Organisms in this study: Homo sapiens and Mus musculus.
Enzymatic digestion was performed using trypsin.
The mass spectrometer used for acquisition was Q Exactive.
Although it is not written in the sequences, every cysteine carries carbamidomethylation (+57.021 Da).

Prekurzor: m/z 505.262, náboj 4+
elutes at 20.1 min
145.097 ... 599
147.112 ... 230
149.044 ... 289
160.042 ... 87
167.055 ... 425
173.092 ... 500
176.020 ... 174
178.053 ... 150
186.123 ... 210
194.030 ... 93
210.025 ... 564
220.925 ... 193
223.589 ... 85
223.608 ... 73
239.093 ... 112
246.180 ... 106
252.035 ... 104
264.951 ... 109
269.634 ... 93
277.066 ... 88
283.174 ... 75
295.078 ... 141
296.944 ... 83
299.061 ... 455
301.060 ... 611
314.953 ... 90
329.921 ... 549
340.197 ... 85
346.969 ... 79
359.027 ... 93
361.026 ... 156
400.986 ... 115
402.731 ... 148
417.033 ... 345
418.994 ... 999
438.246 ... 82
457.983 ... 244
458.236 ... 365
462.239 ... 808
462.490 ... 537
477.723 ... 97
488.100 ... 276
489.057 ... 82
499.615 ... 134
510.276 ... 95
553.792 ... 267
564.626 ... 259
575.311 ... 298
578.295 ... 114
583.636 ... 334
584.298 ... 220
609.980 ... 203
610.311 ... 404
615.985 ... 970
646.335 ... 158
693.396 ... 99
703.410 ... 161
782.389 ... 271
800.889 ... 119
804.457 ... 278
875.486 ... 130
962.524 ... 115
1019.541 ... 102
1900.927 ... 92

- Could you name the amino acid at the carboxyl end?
  Residue: lysine (K).

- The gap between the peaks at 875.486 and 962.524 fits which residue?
  The residue matching the gap of 87.038 is serine (S), residue mass 87.032.

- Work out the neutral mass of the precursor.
  (m/z − 1.00728) × 4 = 2017.019 Da.

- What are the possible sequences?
  - ATPGKGSQANSGSATKNTNVK 99%

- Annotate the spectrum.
  145.097 a2+ | 147.112 y1+ | 173.092 b2+ | 246.180 y2+ | 283.174 internal PGK | 340.197 internal PGKG | 402.731 y7++ | 438.246 y8++ | 458.236 internal KNTN | 462.239 y19++++ | 462.490 y19++++ isotope | 510.276 y10++ | 553.792 y11++ | 564.626 y17+++ | 575.311 y5+ | 583.636 y18+++ | 615.985 y19+++ | 646.335 y13++ | 703.410 y6+ | 782.389 y16++ | 804.457 y7+ | 875.486 y8+ | 962.524 y9+ | 1019.541 y10+